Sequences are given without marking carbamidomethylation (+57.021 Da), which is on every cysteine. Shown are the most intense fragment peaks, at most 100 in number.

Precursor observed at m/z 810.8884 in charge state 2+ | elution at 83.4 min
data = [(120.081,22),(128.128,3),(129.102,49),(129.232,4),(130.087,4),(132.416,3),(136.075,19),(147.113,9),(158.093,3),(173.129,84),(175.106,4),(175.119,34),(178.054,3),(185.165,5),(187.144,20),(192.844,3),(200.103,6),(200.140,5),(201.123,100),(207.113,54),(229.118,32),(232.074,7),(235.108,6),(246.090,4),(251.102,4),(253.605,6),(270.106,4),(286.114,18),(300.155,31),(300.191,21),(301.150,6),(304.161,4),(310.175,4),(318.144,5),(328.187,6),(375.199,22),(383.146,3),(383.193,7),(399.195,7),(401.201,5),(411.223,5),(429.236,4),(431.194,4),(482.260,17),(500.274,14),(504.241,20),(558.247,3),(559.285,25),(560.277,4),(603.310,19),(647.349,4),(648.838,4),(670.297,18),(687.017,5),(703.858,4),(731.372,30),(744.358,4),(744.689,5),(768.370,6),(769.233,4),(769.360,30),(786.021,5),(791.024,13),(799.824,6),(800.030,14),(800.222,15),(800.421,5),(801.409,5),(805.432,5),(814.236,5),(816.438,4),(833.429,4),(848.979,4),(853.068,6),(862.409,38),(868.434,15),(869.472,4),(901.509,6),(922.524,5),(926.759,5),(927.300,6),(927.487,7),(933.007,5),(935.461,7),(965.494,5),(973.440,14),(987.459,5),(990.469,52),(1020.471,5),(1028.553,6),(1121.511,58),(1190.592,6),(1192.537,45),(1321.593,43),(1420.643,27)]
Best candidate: TVVEAMQMQVEAER
ID confidence: firm, 99%
Elemental formula: C66H113N19O24S2
Calculated mass: 1619.7647 Da
Mass error: -1.5 ppm
Bond coverage: 12 of 13
From protein: Band 7 domain-containing protein (NEMVEDRAFT_v1g91851, A7RSJ6)
Protein's organism: Nematostella vectensis
Neutral mass: 1619.762 Da
Order taken from the database: T1-V2
Peak assignments:
y1-NH3	158.09
a2	173.13
y1	175.12
b2	201.12
int. VE	229.12
int. VEA	300.16
b3	300.19
y2	304.16
int. VVE-H2O	310.18
int. VVE	328.19
y3	375.20
b4-H2O	411.22
b4	429.24
int. VEAM	431.19
b5-H2O	482.26
b5	500.27
y4	504.24
y5	603.31
y6	731.37
y7	862.41
y8-NH3	973.44
y8	990.47
y9	1121.51
y10	1192.54
y11	1321.59
y12	1420.64

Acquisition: The sample was obtained from Nematostella vectensis. The protease used was trypsin. Which instrument and fragmentation? Q Exactive and HCD.